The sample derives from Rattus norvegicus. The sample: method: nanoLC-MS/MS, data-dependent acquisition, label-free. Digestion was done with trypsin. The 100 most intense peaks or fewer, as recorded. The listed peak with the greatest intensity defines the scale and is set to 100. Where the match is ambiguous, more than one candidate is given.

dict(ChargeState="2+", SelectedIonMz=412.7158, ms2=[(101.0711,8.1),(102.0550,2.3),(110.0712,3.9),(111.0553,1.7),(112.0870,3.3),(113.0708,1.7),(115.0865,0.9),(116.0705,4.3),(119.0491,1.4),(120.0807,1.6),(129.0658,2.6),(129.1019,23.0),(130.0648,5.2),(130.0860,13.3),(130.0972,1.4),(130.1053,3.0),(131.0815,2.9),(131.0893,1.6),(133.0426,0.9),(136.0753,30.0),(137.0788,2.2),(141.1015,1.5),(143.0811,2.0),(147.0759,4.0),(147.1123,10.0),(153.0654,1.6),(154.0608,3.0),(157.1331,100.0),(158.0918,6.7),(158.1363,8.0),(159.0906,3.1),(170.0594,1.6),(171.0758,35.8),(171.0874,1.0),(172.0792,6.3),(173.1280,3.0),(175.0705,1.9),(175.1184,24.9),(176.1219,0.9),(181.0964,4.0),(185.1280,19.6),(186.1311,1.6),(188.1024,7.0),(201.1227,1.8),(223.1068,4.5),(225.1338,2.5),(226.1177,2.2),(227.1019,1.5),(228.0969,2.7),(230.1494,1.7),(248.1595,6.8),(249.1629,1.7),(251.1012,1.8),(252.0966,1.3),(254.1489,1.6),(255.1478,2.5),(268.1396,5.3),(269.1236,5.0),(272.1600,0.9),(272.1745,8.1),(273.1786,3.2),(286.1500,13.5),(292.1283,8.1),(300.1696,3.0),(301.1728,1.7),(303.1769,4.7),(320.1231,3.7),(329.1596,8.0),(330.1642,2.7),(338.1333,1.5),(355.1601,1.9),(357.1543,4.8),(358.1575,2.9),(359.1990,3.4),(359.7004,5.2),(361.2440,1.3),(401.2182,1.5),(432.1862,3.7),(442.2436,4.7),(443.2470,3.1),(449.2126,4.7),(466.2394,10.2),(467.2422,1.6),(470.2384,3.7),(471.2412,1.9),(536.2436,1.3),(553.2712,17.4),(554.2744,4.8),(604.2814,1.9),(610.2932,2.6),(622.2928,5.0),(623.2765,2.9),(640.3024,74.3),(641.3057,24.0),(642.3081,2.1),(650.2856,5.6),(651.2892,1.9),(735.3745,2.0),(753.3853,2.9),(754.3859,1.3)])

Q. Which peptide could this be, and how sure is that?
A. ALSSYQR, probability 99%

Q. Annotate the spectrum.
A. 101.07 = imm(Q); 112.09 = imm(R-NH3); 136.08 = imm(Y); 137.08 = imm(Y) 13C; 147.08 = int(SS-CO); 157.13 = a2; 158.09 = y1-NH3; 158.14 = a2 13C; 173.13 = int(LS-CO); 175.07 = int(SS); 175.12 = y1; 176.12 = y1 13C; 185.13 = b2; 186.13 = b2 13C; 201.12 = int(LS); 223.11 = int(SY-CO); 251.10 = int(SY); 254.15 = b3-H2O; 272.16 = b3; 286.15 = y2-NH3; 292.13 = int(YQ); 303.18 = y2; 320.12 = int(SSY-H2O); 338.13 = int(SSY); 449.21 = y3-NH3; 466.24 = y3; 467.24 = y3 13C; 536.24 = y4-NH3; 553.27 = y4; 554.27 = y4 13C; 622.29 = y5-H2O; 623.28 = y5-NH3; 640.30 = y5; 641.31 = y5 13C; 642.31 = y5 13C2; 735.37 = y6-H2O; 753.39 = y6; 754.39 = y6 13C

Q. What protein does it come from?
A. Afamin (Afm, P36953), residues 215 to 221; the same sequence is also encoded elsewhere (other genes: 1).

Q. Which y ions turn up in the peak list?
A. y1, y2, y3, y4, y5 and y6.